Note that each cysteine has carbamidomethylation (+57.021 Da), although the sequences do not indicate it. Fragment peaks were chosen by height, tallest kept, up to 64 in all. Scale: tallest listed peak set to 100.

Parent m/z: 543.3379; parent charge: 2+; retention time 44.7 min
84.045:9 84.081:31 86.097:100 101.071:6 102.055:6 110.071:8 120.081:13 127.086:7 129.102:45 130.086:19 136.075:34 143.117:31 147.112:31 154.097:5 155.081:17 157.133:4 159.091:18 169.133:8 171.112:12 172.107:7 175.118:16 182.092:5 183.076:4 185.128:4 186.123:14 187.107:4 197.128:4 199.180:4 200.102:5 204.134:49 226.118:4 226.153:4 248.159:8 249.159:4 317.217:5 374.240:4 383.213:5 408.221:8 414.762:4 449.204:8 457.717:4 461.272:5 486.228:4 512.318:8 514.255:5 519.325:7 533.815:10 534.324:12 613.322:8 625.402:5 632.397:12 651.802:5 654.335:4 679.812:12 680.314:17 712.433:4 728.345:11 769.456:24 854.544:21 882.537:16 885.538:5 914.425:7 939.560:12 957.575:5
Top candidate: RLLELSGLGK (confidence 0.99)
Modifications: none
Molecular formula: C48H88N14O14
Calculated monoisotopic mass: 1084.6604 Da
Cleavages seen: 6 of 9
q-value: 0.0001
Measured neutral mass: 1084.661 Da
Stretches of unproven order: R1-E4
Peaks accounted for: 147.11 -> y(1), 204.13 -> y(2), 317.22 -> y(3), 374.24 -> y(4), 461.27 -> y(5), 512.32 -> b(4), 625.40 -> b(5), 712.43 -> b(6), 769.46 -> b(7), 882.54 -> b(8), 939.56 -> b(9), 129.10 -> y(1)-H2O, 130.09 -> y(1)-NH3, 186.12 -> y(2)-H2O, 187.11 -> y(2)-NH3, 854.54 -> a(8), 84.05 -> imm E-H2O, 84.08 -> imm K-NH3, 86.10 -> imm L/I, 102.06 -> imm E

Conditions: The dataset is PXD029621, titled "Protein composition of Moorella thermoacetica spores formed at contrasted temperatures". The specimen is from Moorella thermoacetica ATCC 39073. Experimental condition: strain: ATCC 39073; material: spores; treatment: sporulation at 55 °C; medium: meat liver agar; extract: total spore protein extract. Proteolysis was carried out with trypsin. Fragmentation: HCD; instrument: Exactive Plus.